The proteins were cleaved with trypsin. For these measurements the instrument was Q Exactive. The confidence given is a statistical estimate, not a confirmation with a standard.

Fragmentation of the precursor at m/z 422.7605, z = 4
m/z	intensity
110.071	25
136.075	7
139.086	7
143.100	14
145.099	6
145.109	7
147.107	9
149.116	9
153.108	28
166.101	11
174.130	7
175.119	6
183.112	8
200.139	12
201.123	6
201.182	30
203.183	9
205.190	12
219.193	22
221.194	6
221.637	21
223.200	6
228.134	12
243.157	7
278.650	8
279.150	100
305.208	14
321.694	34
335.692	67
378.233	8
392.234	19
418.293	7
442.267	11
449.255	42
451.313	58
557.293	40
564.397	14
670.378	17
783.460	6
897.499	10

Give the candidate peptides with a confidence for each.
(+304.21)-HDIININLK(+304.21) (99%)

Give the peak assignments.
imm H: 110.071
internal-IN-28: 200.139
b1^2: 221.637
internal-IN: 228.134
b2^2: 279.150
whole tag: 305.208
b3^2: 335.692
b4^2: 392.234
b1: 442.267
b5^2: 449.255
y1: 451.313
b2: 557.293
y2: 564.397
b3: 670.378
b4: 783.460
b5: 897.499

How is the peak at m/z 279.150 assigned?
m/z 279.150 is due to b2^2, that is, the first 2 residues (HD), charge 2+.

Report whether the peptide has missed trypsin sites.
None.

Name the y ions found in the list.
y1 and y2.